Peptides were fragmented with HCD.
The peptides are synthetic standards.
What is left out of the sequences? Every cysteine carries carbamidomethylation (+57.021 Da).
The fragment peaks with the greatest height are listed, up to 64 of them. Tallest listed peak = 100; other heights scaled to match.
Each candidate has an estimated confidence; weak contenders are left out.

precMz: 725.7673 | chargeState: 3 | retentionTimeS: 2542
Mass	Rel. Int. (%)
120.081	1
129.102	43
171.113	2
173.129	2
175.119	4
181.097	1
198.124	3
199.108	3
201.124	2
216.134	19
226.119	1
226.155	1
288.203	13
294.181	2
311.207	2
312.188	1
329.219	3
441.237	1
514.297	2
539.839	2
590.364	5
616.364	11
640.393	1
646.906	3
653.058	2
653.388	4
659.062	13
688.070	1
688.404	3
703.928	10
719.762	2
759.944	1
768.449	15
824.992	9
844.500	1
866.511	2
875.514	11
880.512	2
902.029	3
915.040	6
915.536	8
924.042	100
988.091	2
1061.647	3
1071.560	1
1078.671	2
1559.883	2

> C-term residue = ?
Arginine, written R.

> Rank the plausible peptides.
1) LSKPTLENLTPVVLRPEIR | 99%

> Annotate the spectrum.
171.113 -> internal PT-CO, 173.129 -> a2, 175.119 -> y1, 181.097 -> internal PT-H2O, 198.124 -> internal SK-H2O, 199.108 -> internal PT, 201.124 -> b2, 216.134 -> internal SK, 226.155 -> internal KP, 288.203 -> y2, 311.207 -> b3-H2O, 312.188 -> b3-NH3, 329.219 -> b3, 441.237 -> internal PTLE, 514.297 -> y4, 539.839 -> y9 2+, 590.364 -> y10 2+, 616.364 -> y16 3+, 646.906 -> y11 2+, 659.062 -> y17 3+, 688.070 -> y18 3+, 688.404 -> y18 3+ isotope, 703.928 -> y12 2+, 719.762 -> parent-H2O 3+, 768.449 -> y13 2+, 824.992 -> y14 2+, 866.511 -> y15-H2O 2+, 875.514 -> y15 2+, 915.040 -> y16-H2O 2+, 915.536 -> y16-NH3 2+, 924.042 -> y16 2+, 988.091 -> y17 2+, 1061.647 -> y9-NH3, 1078.671 -> y9